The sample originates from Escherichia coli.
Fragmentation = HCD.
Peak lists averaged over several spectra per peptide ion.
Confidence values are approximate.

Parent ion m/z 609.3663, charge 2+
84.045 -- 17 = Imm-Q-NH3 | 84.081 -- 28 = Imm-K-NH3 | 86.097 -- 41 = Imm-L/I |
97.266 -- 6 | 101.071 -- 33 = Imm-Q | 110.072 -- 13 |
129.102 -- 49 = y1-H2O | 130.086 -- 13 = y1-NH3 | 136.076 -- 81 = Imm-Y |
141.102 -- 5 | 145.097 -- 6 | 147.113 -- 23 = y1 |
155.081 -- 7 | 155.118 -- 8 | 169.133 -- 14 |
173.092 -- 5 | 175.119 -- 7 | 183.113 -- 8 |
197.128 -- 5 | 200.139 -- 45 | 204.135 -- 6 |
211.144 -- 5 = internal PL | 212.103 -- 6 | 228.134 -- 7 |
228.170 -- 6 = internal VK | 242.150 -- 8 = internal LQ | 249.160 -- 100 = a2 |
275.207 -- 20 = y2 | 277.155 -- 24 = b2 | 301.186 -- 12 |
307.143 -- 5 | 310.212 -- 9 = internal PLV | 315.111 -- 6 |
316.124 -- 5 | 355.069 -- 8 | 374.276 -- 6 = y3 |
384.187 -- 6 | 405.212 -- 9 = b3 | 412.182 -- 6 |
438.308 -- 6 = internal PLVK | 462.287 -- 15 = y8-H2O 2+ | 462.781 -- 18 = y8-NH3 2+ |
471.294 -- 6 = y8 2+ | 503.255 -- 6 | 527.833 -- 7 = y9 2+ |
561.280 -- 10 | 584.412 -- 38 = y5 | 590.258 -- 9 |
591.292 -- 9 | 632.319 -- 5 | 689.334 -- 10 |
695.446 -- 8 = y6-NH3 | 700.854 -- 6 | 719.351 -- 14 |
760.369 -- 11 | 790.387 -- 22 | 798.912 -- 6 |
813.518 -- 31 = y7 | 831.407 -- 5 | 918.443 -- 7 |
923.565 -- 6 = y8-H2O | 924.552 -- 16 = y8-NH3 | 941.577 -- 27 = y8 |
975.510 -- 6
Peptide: YLQTQPLVKK
Reliability: secure, 99%
Calculated monoisotopic mass: 1216.7180 Da; Matched intensity: 67%; Bond coverage: 7 of 9; Protein's organism: Escherichia coli; Residues the ladder does not order: T4-Q5, P6-L7